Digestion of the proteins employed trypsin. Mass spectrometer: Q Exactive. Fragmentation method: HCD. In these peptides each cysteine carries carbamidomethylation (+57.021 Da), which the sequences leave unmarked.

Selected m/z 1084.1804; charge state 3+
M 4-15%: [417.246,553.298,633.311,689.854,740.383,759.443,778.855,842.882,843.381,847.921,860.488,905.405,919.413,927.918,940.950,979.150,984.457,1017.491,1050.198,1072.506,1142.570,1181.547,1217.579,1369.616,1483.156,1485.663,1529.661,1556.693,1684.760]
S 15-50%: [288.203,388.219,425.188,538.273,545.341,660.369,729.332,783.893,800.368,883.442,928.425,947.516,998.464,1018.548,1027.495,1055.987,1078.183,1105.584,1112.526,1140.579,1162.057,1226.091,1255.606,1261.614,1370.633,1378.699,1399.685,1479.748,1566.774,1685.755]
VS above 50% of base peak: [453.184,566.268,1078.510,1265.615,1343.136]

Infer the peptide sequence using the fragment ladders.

The precursor, m/z 1084.1804 with charge state 3+, has neutral mass 3249.519 Da.

y series, read from the C-terminus, beginning at water plus a proton (19.018):
y2 288.203: +269.185 = perhaps L/I + R (order unknown)
y3 417.246: +129.043 = E
y4 545.341: +128.095 = K
y5 660.369: +115.028 = D
y6 759.443: +99.074 = V
y7 860.488: +101.045 = T
y8 947.516: +87.028 = S
y9 1018.548: +71.032 = A
y10 1105.584: +87.036 = S
y11 1265.615: +160.031 = C(+57.02)
y12 1378.699: +113.084 = L/I
y13 1479.748: +101.049 = T
y14 1566.774: +87.026 = S
From the last y ion to the intact peptide (MH+): 1683.75 = a gap of unknown composition

b ions read from the N-terminal end; the starting point is a proton (1.007):
b? 453.184: +452.177 = a gap of unknown composition
b? 566.268: +113.084 = L/I
b? 729.332: +163.064 = Y
b? 800.368: +71.036 = A
b? 928.425: +128.057 = Q
b? 1027.495: +99.070 = V
b? 1140.579: +113.084 = L/I
b? 1255.606: +115.027 = D
b? 1370.633: +115.027 = D
b? 1485.663: +115.030 = D
b? 1556.693: +71.030 = A
b? 1684.760: +128.067 = Q

Combined: {452.177}LYAQVLDDDAQSTLCSASTVDKE{269.185}. These steps give only the mass of each gap. Any L could be I.

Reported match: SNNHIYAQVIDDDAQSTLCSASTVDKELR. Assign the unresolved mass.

SNNH weighs 452.177, for the gap of 452.177.
LR weighs 269.185, for the gap of 269.185.
The whole peptide comes to 3249.521 Da, against 3249.519 measured.

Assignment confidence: 0.99
Fragment matches:
y2	288.203
y3	417.246
a4	425.188
b4	453.184
a5	538.273
y4	545.341
y10++	553.298
b5	566.268
y11++	633.311
y5	660.369
y12++	689.854
b6	729.332
y13++	740.383
y6	759.443
b14++	778.855
y14++	783.893
b7	800.368
b15++	842.882
b15++ iso1	843.381
y15++	847.921
y7	860.488
y16++	883.442
b17-H2O++	927.918
b8	928.425
y17++	940.950
y8	947.516
b18-H2O++	984.457
y18++	998.464
y9	1018.548
b9	1027.495
y19++	1055.987
parent-H2O+++	1078.183
parent-NH3+++	1078.510
y10	1105.584
y20++	1112.526
b10	1140.579
y21++	1162.057
y22-NH3++	1217.579
y22++	1226.091
b11	1255.606
y23++	1261.614
y11	1265.615
y24++	1343.136
b12	1370.633
y12	1378.699
y25++	1399.685
y13	1479.748
b13	1485.663
b14	1556.693
y14	1566.774
b15	1684.760
b15 iso1	1685.755